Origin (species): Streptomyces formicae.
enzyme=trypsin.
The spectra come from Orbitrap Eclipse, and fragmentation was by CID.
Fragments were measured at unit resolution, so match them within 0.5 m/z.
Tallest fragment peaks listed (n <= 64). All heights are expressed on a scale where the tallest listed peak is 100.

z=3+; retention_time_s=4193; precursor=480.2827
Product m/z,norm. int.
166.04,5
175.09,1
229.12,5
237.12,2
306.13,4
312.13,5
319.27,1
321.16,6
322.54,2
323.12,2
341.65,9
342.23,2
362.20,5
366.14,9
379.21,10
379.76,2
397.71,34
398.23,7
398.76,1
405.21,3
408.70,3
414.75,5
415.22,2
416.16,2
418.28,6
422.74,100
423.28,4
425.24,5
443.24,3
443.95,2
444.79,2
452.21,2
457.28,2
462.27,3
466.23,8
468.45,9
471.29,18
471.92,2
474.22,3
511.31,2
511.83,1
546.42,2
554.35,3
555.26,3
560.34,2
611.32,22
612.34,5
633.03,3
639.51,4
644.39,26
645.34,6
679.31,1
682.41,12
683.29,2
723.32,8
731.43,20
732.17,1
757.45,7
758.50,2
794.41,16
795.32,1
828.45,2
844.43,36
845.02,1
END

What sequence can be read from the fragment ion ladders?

For the precursor at m/z 480.2827 in charge state 3+, the neutral mass is 1437.826 Da.

The y series is read from the C-terminus and starts from water plus a proton (19.018):
y2 312.13: +293.11 = a gap (could be H + R, in either order)
y3 425.24: +113.11 = L/I
y4 554.35: +129.11 = E
y5 611.32: +56.97 = G
y6 682.41: +71.09 = A
End of the y ladder to MH+: 756.42 = a gap (residues unknown)

For the b series, read from the N-terminus and start from a proton (1.007):
b1 418.28: +417.27 = L/I with the terminal +304.21
b3 644.39: +226.11 = a gap (could be E + P, or L/I + L/I, in either order)
b4 757.45: +113.06 = L/I

So far the sequence reads (+304.21)-L[226.11]LAGEL[293.11], with masses in place of the unread parts. Read L as L or I.

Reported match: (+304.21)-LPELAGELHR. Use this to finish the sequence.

The gap of 226.11 is PE, calculated 226.095.
The gap of 293.11 is HR, calculated 293.160.
The peptide's calculated mass is 1437.826 Da.

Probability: 99%
Identified fragments: {"y5(2+)": 306.13, "y2": 312.13, "y6(2+)": 341.65, "b4(2+)": 379.21, "y7(2+)": 398.23, "b5(2+)": 414.75, "b1": 418.28, "y3": 425.24, "b6(2+)": 443.24, "y4": 554.35, "y5": 611.32, "y5 iso1": 612.34, "b9(2+)": 633.03, "b3": 644.39, "b3 iso1": 645.34, "y6": 682.41, "y6 iso1": 683.29, "b4": 757.45, "b4 iso1": 758.50}